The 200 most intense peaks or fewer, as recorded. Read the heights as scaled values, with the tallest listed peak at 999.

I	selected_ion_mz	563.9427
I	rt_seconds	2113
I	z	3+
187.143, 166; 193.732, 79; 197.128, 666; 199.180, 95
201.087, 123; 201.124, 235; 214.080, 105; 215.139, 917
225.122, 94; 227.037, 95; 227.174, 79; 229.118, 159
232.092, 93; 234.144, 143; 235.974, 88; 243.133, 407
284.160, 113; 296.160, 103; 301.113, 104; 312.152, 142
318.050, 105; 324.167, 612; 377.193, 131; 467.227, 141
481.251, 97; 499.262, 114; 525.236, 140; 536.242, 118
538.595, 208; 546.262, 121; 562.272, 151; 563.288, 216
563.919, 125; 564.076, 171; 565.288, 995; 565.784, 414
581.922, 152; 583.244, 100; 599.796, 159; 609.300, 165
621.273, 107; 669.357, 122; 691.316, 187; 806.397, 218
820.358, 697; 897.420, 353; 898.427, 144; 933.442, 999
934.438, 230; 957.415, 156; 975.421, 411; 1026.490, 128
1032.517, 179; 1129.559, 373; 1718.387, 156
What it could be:
1. ELSGSSPVLEETHPAH [confident]
Calculated mass: 1688.8006 Da
Precursor mass error: +3.4 ppm
Intensity explained: 50%
Backbone bonds with an ion: 8 of 15
Peak assignments: 324.167 y3+ +PAH, 562.272 y5+ +TH, 691.316 y6+ +E, 820.358 y7+ +E, 933.442 y8+ +L, 467.227 y8++, 1032.517 y9+ +V, 1129.559 y10+ +P, 243.133 b2+ +EL, 599.796 y11-H2O++, 225.122 b2-H2O+, 312.152 b3-H2O+, 215.139 a2+, 197.128 internal PV, 201.124 internal LS, 232.092 internal SGS, 284.160 internal SPV, 934.438 y8+ M+1

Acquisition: Origin (species): Homo sapiens. Sample conditions: material: exosomes (extracellular vesicles) from AML blasts; clinical group: acute myeloid leukemia; method: LC-MS/MS, Q Exactive. Note that fragmentation was by HCD.